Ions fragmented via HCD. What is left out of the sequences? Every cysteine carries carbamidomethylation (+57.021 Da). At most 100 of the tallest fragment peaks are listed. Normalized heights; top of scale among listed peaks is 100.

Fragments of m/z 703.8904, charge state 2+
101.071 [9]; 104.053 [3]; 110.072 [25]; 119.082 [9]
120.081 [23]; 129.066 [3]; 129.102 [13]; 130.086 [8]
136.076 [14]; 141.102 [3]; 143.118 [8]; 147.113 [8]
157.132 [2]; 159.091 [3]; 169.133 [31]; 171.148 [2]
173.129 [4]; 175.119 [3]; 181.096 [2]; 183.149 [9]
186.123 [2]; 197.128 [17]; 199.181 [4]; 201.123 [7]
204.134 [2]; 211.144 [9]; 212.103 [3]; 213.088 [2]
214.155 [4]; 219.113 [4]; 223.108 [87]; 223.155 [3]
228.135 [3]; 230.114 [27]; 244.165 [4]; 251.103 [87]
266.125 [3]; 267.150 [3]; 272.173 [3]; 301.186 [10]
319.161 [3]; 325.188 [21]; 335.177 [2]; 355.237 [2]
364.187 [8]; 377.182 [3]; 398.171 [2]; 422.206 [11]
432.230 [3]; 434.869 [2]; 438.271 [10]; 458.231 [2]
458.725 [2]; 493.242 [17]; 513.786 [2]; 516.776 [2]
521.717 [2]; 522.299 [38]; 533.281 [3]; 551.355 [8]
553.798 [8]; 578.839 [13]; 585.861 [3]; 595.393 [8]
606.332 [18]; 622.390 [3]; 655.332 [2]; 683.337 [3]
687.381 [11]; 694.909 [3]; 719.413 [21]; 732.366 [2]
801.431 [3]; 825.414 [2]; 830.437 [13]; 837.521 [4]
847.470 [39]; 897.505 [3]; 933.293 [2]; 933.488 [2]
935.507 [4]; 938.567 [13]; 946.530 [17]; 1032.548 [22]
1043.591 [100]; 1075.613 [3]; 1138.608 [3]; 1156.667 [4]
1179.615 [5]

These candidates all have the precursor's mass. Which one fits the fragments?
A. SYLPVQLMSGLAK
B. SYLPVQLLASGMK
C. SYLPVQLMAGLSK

Answer: B
The b and y ion matches total 11 for A, 14 for B and 11 for C.

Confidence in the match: 98%
Annotation: 101.071 = immonium Q, 104.053 = immonium M, 129.102 = y_1-H2O, 130.086 = y_1-NH3, 136.076 = immonium Y, 147.113 = y_1, 169.133 = internal PV-CO, 183.149 = internal LP-CO, 197.128 = internal PV, 211.144 = internal LP, 223.108 = a_2, 228.135 = internal VQ, 251.103 = b_2, 325.188 = internal PVQ, 335.177 = y_3, 364.187 = b_3, 422.206 = y_4, 438.271 = internal LPVQ, 493.242 = y_5, 513.786 = y_10-NH3^2, 522.299 = y_10^2, 551.355 = internal PVQLL, 578.839 = y_11^2, 606.332 = y_6, 622.390 = internal PVQLLA, 719.413 = y_7, 830.437 = y_8-NH3, 847.470 = y_8, 897.505 = b_8-NH3, 946.530 = y_9, 1043.591 = y_10, 1156.667 = y_11
Likely interfering peptide: TQFPTFPSWLGK/2 at m/z 704.87, with 204.134 = y_2, 230.114 = b_2, 377.182 = b_3, 687.381 = y_6, 1032.548 = y_9, 1179.615 = y_10